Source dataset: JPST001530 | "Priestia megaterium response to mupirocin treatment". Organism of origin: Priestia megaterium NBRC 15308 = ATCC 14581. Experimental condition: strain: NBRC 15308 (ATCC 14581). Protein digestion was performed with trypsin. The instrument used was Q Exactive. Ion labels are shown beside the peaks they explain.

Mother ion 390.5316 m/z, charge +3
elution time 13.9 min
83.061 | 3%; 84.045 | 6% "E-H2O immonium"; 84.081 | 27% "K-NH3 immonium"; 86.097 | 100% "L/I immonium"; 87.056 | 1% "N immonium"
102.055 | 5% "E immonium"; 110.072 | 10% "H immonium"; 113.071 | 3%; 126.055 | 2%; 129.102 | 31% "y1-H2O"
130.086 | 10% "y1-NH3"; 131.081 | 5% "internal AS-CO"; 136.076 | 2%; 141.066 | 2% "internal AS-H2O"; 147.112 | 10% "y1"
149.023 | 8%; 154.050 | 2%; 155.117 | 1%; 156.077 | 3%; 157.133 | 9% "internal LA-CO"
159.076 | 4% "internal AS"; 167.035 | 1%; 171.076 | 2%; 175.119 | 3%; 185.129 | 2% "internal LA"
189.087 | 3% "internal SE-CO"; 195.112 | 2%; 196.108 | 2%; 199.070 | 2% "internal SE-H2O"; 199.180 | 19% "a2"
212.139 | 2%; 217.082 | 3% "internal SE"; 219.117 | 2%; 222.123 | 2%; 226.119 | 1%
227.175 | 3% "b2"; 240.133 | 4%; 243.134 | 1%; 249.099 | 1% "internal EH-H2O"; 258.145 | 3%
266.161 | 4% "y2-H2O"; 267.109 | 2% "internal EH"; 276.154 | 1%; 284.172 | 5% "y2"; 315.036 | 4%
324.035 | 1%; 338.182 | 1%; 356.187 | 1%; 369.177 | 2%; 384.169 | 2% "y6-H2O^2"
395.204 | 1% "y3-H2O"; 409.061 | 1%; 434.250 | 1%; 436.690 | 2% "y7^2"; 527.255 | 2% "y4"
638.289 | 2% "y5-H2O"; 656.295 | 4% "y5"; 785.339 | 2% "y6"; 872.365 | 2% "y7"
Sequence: ILASEENEHK - 99%
Modifications: none | Molecular formula: C49H80N14O19 | Theoretical neutral mass: 1168.5724 Da | Error: +0.5 ppm | Bond coverage: 7 of 9 | Source protein: tRNA uridine(34) hydroxylase (trhO, A0A0B6ASJ2) | Position in protein: 271-280 | Measured neutral mass: 1168.573 Da | Order taken from the database: N7-E8